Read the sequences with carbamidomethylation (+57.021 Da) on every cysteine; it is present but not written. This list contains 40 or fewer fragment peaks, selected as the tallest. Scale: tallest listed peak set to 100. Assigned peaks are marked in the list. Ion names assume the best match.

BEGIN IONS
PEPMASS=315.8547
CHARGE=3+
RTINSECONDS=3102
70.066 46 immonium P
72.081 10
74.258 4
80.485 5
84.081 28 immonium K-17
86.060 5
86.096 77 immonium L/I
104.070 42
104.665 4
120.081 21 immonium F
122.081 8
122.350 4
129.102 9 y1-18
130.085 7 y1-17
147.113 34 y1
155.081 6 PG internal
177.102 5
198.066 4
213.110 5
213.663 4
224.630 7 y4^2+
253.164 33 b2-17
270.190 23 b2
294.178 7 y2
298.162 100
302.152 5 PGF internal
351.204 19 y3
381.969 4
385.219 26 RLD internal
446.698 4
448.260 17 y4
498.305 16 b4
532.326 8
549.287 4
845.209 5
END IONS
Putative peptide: IRLDPGFK
Posterior probability: 99%
Modified residues: none; Theoretical neutral mass: 944.5444 Da; Mass error: -2.2 ppm; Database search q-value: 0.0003; Protein: Polyol phosphate phosphatase PYP1 (PYP1, P53981); Organism: Saccharomyces cerevisiae; Neutral mass: 944.542 Da

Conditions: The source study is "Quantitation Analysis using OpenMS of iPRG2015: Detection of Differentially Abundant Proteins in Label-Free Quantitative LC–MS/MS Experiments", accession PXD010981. The sample derives from Saccharomyces cerevisiae. Conditions of this sample: strain: S288c (ATCC 204508); material: tryptic digest of whole cells with spiked-in protein digests; spike-in mixture: sample 1. Proteins were digested with trypsin. Fragment spectra were generated by HCD and measured on Q Exactive.